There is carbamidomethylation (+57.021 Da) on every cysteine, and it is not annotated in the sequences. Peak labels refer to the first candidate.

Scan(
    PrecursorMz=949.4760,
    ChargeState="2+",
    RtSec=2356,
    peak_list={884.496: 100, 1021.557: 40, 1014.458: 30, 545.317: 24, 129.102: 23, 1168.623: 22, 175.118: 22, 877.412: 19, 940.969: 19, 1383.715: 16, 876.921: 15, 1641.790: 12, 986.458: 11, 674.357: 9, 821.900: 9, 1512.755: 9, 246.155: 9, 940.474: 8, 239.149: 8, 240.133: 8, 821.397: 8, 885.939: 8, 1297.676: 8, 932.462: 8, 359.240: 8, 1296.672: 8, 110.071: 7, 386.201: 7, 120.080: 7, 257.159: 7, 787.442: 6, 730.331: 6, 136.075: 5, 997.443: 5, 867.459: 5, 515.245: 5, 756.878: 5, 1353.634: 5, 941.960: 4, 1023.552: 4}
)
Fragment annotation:
884.50 → y7+
1021.56 → y8+
1014.46 → b8+
545.32 → y4+
1168.62 → y9+
175.12 → y1+
877.41 → b7+
940.97 → precursor-NH3++
1383.72 → y11+
876.92 → y14-NH3++
1641.79 → y13+
986.46 → a8+
674.36 → y5+
821.90 → y13++ iso1
1512.76 → y12+
246.16 → y2+
940.47 → precursor-H2O++
239.15 → b2-H2O+
240.13 → b2-NH3+
821.40 → y13++
1297.68 → y10+ iso1
359.24 → y3+
1296.67 → y10+
110.07 → imm H
386.20 → b3+
120.08 → imm F
257.16 → b2+
787.44 → y6+
730.33 → b6+
997.44 → b8-NH3+
867.46 → y7-NH3+
515.25 → b4+
756.88 → y12++
1353.63 → b11+
Rank 1: KQEESQFHPLEWLAR [99%]
Modifications: none
Chemical formula: C86H128N24O25
Precursor mass error: -5.7 ppm
Matched intensity: 90%
Cleavages seen: 13 of 14
From protein: E3 ubiquitin-protein ligase RNF213 (RNF213, Q63HN8)
Residues: 3592-3606
Species: Homo sapiens
Precursor neutral mass: 1896.937 Da
Residues whose order the peaks leave open: K1-Q2

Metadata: Sample origin: Homo sapiens. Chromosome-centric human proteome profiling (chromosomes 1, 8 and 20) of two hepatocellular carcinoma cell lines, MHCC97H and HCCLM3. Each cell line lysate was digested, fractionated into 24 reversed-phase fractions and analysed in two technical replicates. Sample conditions: run type: fraction series; strain: HCCLM3; material: cells; health: hepatocellular carcinoma; method: Q Exactive, data-dependent LC-MS/MS. The fragmentation method was HCD.